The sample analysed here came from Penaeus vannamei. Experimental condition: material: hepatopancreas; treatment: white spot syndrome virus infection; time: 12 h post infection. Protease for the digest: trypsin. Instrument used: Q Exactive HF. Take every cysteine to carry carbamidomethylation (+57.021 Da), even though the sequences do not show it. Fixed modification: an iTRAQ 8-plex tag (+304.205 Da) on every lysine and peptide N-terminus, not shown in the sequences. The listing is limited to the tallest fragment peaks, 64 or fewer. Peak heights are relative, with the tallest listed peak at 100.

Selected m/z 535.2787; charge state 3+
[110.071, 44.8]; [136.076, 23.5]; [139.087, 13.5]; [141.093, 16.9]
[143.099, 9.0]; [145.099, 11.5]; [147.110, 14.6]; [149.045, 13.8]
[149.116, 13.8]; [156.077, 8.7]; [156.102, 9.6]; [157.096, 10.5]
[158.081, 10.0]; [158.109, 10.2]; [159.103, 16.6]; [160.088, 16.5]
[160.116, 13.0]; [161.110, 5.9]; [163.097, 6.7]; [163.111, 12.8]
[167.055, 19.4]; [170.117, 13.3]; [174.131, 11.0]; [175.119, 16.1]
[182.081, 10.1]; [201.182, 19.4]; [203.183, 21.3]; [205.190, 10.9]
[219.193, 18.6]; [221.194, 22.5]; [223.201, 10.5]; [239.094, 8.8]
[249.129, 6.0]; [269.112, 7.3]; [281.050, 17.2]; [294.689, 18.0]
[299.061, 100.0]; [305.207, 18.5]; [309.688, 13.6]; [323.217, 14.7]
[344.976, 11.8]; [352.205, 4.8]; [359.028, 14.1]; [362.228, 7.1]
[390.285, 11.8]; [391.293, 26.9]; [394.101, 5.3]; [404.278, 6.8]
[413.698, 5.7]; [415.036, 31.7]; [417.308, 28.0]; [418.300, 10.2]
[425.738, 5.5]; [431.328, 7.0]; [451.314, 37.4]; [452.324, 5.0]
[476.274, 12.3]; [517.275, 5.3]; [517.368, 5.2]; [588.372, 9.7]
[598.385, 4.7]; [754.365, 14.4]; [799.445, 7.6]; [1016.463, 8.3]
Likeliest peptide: GNYDFDHK 99%
Modified residues: only the fixed ones
Molecular formula: C58[13C]14H106N18[15N]2O21
Precursor error: -6.8 ppm
Bonds covered: 6 of 7
Measured neutral mass: 1602.814 Da
Order taken from the database: Y3-D4
Marked peaks: {"110.071": "imm(H)", "136.076": "imm(Y)", "294.689": "y2(2+)", "352.205": "y3(2+)", "362.228": "b1", "425.738": "y4(2+)", "451.314": "y1", "476.274": "b2", "588.372": "y2", "754.365": "b4", "1016.463": "b6"}